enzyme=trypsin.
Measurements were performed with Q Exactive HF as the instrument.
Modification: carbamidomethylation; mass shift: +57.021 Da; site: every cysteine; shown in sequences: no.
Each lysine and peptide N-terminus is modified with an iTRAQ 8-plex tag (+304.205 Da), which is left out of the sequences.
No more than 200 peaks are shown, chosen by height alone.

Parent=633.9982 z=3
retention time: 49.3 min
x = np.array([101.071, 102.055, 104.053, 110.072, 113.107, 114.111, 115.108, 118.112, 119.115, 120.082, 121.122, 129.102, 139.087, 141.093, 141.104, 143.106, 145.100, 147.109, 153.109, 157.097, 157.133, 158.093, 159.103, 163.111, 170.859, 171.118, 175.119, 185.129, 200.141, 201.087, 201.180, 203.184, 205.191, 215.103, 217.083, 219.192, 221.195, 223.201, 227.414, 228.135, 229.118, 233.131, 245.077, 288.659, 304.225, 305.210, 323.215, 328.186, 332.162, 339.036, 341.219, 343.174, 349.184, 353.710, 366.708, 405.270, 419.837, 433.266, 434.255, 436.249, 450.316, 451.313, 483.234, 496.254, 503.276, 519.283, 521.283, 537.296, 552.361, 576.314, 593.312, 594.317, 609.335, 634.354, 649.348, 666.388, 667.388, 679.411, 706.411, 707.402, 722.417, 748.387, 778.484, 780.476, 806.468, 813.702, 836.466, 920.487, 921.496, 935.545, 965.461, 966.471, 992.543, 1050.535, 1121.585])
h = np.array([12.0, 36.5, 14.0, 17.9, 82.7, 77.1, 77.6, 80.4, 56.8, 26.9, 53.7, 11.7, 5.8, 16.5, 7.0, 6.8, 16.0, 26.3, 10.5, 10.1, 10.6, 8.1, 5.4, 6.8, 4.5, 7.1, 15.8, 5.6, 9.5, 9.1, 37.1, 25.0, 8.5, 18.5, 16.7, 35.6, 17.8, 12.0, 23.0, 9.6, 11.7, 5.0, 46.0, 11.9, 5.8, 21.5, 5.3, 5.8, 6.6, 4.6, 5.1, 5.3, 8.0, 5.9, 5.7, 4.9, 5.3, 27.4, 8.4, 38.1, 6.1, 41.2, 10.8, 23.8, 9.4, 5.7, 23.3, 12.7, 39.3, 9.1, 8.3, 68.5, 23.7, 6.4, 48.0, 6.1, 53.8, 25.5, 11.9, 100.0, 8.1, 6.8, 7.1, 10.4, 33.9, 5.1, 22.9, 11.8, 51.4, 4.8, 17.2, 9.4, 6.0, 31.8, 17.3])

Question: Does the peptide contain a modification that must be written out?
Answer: No, nothing to report.

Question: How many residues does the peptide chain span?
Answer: The peptide is 14 residues long.

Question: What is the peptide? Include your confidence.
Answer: {"QTDMQGVNLLFSSR": "99%"}

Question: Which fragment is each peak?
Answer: 101.07 [Q immonium], 104.05 [M immonium], 113.11 [tag reporter], 114.11 [tag reporter], 115.11 [tag reporter], 118.11 [tag reporter], 119.12 [tag reporter], 121.12 [tag reporter], 158.09 [y1-NH3], 175.12 [y1], 332.16 [y3-NH3], 349.18 [y3], 405.27 [a1], 433.27 [b1], 496.25 [y4], 609.34 [y5], 649.35 [b3], 722.42 [y6], 836.47 [y7], 935.55 [y8], 965.46 [b6], 966.47 [b6 isotope], 992.54 [y9]
Probable second peptide in the scan: MTGLVDEAIDTK/3 at m/z 634.35, with 667.39 [y3], 707.40 [b4], 780.48 [y4], 921.50 [b6], 1121.59 [b8]